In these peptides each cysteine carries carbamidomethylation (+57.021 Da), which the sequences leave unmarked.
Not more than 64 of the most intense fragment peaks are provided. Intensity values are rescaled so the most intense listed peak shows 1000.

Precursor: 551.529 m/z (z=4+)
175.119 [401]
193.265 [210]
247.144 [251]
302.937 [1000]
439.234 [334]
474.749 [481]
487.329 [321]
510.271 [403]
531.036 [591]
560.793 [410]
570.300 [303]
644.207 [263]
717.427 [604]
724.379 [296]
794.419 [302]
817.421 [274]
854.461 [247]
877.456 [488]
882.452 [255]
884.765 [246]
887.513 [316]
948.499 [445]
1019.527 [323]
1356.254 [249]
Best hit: TGYRVFSANSTAACTELAKR
Estimated probability: 90%
Mods: only the fixed ones
Elemental formula: C93H151N29O31S
Matched intensity: 56%
Bond coverage: 9 of 19
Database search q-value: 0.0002
Protein's organism: Homo sapiens
Interpreted peaks: 175.119 [y1], 247.144 [int(VF)], 439.234 [y7++], 474.749 [y8++], 487.329 [y4], 510.271 [y9++], 560.793 [y10++], 717.427 [y6], 724.379 [b6], 877.456 [y7], 882.452 [b8], 948.499 [y8], 1019.527 [y9]

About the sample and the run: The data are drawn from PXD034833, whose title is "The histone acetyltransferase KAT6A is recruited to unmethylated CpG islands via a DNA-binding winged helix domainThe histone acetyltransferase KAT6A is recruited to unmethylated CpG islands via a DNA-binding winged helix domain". The specimen is from Homo sapiens. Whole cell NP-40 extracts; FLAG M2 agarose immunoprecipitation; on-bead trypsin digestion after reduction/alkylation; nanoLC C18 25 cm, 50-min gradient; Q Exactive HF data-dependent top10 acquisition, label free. Sample conditions: strain: HEK293; material: cells; extract: FLAG immunoprecipitation. Digestion protease: trypsin. Peptides were fragmented with HCD and the spectra were recorded on Q Exactive HF.